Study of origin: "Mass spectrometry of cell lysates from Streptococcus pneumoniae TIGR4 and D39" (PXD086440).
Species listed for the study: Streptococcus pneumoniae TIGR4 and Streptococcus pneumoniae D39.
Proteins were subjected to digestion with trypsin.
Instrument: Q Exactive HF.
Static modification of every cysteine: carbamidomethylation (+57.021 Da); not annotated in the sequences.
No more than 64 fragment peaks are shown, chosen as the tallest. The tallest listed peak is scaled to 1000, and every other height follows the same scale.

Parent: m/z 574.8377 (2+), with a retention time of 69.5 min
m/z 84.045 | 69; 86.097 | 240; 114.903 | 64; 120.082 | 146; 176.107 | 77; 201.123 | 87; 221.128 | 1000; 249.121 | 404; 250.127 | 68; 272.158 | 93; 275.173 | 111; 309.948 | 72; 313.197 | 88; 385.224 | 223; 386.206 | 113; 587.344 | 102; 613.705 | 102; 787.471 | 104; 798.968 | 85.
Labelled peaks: 275.173 [y2] | 587.344 [y5] | 787.471 [y7] | 249.121 [b2] | 386.206 [y3-NH3] | 221.128 [a2] | 201.123 [internal LS] | 272.158 [internal SLA] | 84.045 [imm(Q-NH3)] | 86.097 [imm(L/I)] | 120.082 [imm(F)]
Peptide: TFLSLAIQQK, very likely, 90%
Mods: none
Elemental formula: C53H89N13O15
Calculated mass: 1147.6601 Da
Share of listed intensity explained: 76%
Bonds covered: 4 of 9
Protein: SP-0191-like C-terminal domain-containing protein (SP_0191, A0A0H2UNC7)
Residues: 76-85
Protein's organism: Streptococcus pneumoniae
Precursor neutral mass: 1147.661 Da
Order not shown by the fragments: T1-F2, S4-L5, A6-Q8, Q9-K10